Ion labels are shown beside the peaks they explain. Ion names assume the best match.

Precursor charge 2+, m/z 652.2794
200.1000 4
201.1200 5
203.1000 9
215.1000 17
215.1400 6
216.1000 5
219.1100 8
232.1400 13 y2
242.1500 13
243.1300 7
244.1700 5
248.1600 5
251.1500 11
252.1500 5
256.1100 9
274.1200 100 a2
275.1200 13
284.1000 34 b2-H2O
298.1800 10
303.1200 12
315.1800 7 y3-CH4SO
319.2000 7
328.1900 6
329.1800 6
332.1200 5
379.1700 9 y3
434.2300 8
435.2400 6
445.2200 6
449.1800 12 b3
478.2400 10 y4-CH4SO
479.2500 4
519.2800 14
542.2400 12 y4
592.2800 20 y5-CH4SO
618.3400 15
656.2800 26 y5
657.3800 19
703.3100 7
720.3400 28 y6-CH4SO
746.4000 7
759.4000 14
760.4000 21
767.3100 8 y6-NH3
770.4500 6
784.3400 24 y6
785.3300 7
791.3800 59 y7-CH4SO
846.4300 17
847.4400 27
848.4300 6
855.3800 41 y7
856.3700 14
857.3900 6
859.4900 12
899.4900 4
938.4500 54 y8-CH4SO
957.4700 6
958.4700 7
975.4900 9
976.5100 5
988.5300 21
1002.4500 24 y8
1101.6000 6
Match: DWFAQNYM[Oxidation]GR, 99%
Monoisotopic mass: 1302.5452 Da; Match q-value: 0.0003; Taxon: Rattus norvegicus; Observed mass: 1302.544 Da

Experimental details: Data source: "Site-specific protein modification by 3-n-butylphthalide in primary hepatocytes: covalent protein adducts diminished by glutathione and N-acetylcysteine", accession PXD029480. Sample species: Rattus norvegicus. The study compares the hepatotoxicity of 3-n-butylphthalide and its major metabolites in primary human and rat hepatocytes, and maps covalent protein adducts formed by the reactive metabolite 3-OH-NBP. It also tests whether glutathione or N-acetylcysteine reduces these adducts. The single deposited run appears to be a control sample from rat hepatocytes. Protein digestion was performed with trypsin. Recorded on Q Exactive HF-X.